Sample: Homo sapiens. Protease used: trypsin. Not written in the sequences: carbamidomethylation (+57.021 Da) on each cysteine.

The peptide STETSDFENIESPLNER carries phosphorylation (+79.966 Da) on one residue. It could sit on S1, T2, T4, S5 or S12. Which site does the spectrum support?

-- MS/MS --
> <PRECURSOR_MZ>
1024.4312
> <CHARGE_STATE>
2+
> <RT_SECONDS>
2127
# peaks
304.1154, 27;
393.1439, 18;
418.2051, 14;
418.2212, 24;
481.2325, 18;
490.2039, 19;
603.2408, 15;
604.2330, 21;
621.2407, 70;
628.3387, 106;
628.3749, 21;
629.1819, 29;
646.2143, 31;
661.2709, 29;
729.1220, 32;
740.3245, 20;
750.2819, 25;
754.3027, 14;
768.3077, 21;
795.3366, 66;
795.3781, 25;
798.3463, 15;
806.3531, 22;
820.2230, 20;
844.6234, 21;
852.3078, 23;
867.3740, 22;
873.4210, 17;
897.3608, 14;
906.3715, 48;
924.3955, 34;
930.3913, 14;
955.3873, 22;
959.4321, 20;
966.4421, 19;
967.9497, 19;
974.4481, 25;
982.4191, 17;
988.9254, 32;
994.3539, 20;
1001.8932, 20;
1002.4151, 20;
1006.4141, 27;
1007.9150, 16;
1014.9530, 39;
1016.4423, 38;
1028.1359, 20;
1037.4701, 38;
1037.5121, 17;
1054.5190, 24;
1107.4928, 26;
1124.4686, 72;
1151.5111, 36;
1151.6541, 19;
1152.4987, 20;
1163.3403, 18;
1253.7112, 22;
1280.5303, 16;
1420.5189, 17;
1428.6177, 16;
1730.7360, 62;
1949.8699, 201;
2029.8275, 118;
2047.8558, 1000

S12 accounts for b(6) at 621.2407, y(6) at 795.3366 and b(10) at 1124.4686, which S5 cannot do. For b(6) at 621.2407, y(6) at 795.3366 and b(10) at 1124.4686, S12 gives a match and placement on T4 gives none. b(6) at 621.2407, y(6) at 795.3366 and b(10) at 1124.4686 can be matched with the modification on S12, but not with it on T2. S12 carries the modification: STETSDFENIES[Phospho]PLNER.

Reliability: near certain
Assigned peaks: {"prec": 2047.8558, "y(5)": 628.3387, "b(10)": 1124.4686, "b(6)": 621.2407, "y(6)": 795.3366, "y(14)": 1730.7360, "y(7)-H2O": 906.3715, "y(8)": 1037.4701, "y(9)": 1151.5111, "y(7)": 924.3955, "TSD internal": 304.1154, "b(7)-H2O": 750.2819, "y(13)-H2O(2+)": 806.3531, "b(7)": 768.3077, "b(9)-NH3": 994.3539, "b(12)": 1420.5189, "y(10)": 1280.5303, "y(15)(2+)": 930.3913, "y(3)": 418.2051, "b(8)": 897.3608}